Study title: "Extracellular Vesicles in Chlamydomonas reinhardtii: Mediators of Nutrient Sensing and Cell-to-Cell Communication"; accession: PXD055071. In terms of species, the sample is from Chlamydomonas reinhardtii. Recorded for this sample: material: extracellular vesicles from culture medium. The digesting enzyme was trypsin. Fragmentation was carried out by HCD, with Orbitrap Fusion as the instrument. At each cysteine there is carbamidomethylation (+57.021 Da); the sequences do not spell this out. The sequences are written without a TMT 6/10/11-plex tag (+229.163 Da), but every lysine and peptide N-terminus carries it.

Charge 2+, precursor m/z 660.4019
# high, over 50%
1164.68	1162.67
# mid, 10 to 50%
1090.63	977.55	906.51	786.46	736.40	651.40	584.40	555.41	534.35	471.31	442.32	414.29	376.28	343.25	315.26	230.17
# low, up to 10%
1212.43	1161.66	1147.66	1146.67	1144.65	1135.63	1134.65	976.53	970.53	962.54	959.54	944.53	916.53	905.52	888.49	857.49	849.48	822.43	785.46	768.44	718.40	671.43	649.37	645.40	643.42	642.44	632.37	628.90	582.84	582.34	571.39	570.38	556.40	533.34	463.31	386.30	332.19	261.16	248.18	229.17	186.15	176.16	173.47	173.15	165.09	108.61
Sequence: LAGLSDASK
Chance of being right: 99%
Theoretical neutral mass: 1318.7862 Da
Explained intensity: 59%
Backbone bonds with an ion: 8 of 8
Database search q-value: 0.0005
Protein: Uncharacterized protein (CHLRE_10g432450v5, A0A2K3D9Y6)
Protein positions: 1028-1036
Species: Chlamydomonas reinhardtii
Measured neutral mass: 1318.789 Da
Peaks accounted for: tag ion (230.17) | a1 (315.26) | b1 (343.25) | y1 (376.28) | a2 (386.30) | b2 (414.29) | y2 (463.31) | b3 (471.31) | y3 (534.35) | a4 (556.40) | b4 (584.40) | y4 (649.37) | precursor-H2O 2+ (651.40) | b5 (671.43) | y5-H2O (718.40) | y5 (736.40) | b6-H2O (768.44) | b6 (786.46) | y6 (849.48) | b7 (857.49) | y7 (906.51) | a8 (916.53) | b8 (944.53) | y8-H2O (959.54) | y8 (977.55)